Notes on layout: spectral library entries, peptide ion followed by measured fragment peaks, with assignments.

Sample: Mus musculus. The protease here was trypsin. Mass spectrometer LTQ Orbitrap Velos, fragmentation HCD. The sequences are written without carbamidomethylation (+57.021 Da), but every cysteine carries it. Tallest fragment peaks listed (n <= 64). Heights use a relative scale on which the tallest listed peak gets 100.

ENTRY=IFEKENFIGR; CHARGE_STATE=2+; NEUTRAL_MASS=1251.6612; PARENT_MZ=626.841
mz	RelativeIntensity	Annotation
87.101	4
102.055	6	imm. E
110.072	5
112.088	5	imm. R-17
115.087	5
116.072	3
120.081	100	imm. F
129.102	75
136.076	18
143.082	5
147.113	4
157.100	3
158.092	7	y1-17
175.119	28	y1
186.091	3
197.131	3
215.110	7
219.152	3
222.124	5
224.102	3
232.141	26	y2
233.165	79	a2
240.134	38	internal EK-18
242.108	3
244.089	5
249.123	20	internal FE-28
258.147	5	internal EK
261.160	25	b2
262.109	4
277.118	13	internal FE
293.112	4
328.200	5	y3-17
345.227	15	y3
351.165	3
369.178	5
373.148	5	internal ENF-18
375.204	3	internal NFI
387.194	5
391.160	8	internal ENF
423.728	6	y7-17^2
431.273	8
432.240	20	y7^2
487.757	5	y8-18^2
492.293	16	y4
534.257	3	internal FEKE
552.288	3
570.296	7	y9^2
589.309	6	y5-17
603.312	4
604.323	3
606.335	45	y5
650.850	3
651.355	4
717.366	9	y6-18
718.358	7	y6-17
735.378	62	y6
846.446	5	y7-17
863.472	38	y7
974.512	6	y8-18
975.496	6	y8-17
976.477	3
992.518	32	y8
1139.594	8	y9
1140.580	5
$$$$
Posterior probability: 99%

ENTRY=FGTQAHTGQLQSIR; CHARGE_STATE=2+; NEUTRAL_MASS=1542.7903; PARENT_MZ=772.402
mz	RelativeIntensity	Annotation
110.071	21	imm. H
112.087	7	imm. R-17
116.070	9
120.081	100	imm. F
129.102	10
133.043	11
158.091	16	y1-17
171.077	10
175.119	78	y1
185.038	8
203.048	64
205.098	11	b2
211.148	8
212.103	30
221.130	11
230.112	8
231.042	60
231.082	50
249.122	7
258.113	7
259.074	36
260.198	7
269.124	12
286.121	7
287.139	9
288.134	8	b3-18
304.162	8
305.163	9
311.173	16
374.166	8
378.110	34
391.192	19
461.149	16
470.335	13
479.159	17
490.261	11
496.252	7
511.284	10	y9-18^2
530.165	9
548.179	12
587.282	7
604.305	8
616.375	7	y5
681.257	7
684.330	11
701.355	74
750.287	7
755.441	7
801.461	28	y7
841.286	20
843.326	7
861.389	21
902.504	40	y8
948.422	34
1035.451	47
1039.560	31	y9
1052.389	9
1053.378	7
1110.596	16	y10
1111.582	8
1136.501	33
1137.478	18
1283.562	30
1285.529	9
$$$$
Posterior probability: 99%

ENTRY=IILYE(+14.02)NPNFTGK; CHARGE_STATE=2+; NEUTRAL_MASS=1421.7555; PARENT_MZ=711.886
mz	RelativeIntensity	Annotation
116.070	5
120.080	4	imm. F
129.102	7	y1-18
130.086	2	y1-17
136.075	22	imm. Y
147.112	4	y1
167.081	2
184.107	3	internal NP-28
186.124	3	y2-18
195.075	3
199.180	100	a2
204.134	9	y2
212.103	24	internal NP
213.099	2
227.175	69	b2
240.096	3	internal E(+14.02)N-18
249.161	17	internal LY-28
258.107	6	internal E(+14.02)N
264.098	2
277.155	11	internal LY
279.130	7
305.181	13	y3
307.127	9	internal YE(+14.02)
309.118	2
326.139	3
331.173	3
340.259	7	b3
345.215	2
359.172	13	internal PNF
390.237	2	internal ILY
415.199	3
420.213	6	internal LYE(+14.02)
421.167	5
425.177	2
434.236	2	y4-18
442.207	5
443.198	2
452.252	13	y4
453.249	2
456.188	3
460.215	6	internal PNFT
473.214	3	internal NPNF
489.234	2
500.209	2
517.238	3	internal PNFTG
534.256	2	internal LYE(+14.02)N
535.247	3
549.268	3	y5-17
566.294	5	y5
628.305	2
645.332	4	y6-18
646.323	6	y6-17
647.315	2
663.344	42	y6
665.327	2
760.365	3	y7-17
777.387	11	y7
779.344	2
920.443	7	y8
921.435	3
1083.512	5	y9
1084.484	3
1196.618	3
1197.570	2
$$$$
Posterior probability: 90%